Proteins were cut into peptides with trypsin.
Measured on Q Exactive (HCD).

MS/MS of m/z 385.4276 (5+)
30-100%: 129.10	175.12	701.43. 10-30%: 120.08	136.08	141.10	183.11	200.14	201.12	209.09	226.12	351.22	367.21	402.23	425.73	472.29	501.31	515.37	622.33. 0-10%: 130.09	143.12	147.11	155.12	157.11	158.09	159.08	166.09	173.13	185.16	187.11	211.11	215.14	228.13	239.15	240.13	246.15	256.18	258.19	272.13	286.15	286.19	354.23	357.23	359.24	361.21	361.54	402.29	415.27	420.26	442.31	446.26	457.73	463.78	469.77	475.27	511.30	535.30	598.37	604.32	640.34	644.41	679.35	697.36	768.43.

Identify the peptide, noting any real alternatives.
{"NIEVRPASINKGEIVKR": "secure, 99%"}

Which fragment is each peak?
y1 (175.12), y3 (402.29), y4 (515.37), y4++ (258.19), y5 (644.41), y6 (701.43), y6++ (351.22), y7++ (415.27), y8++ (472.29), b2 (228.13), y1-H2O (157.11), y1-NH3 (158.09), y2-NH3 (286.19), y8-NH3++ (463.78), b2-NH3 (211.11), a2 (200.14)

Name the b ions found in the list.
b2.

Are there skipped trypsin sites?
The chain stayed uncut after K11 and K16, which makes 2.

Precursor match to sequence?
Against the calculated m/z of 385.4285, the error is -2.3 ppm.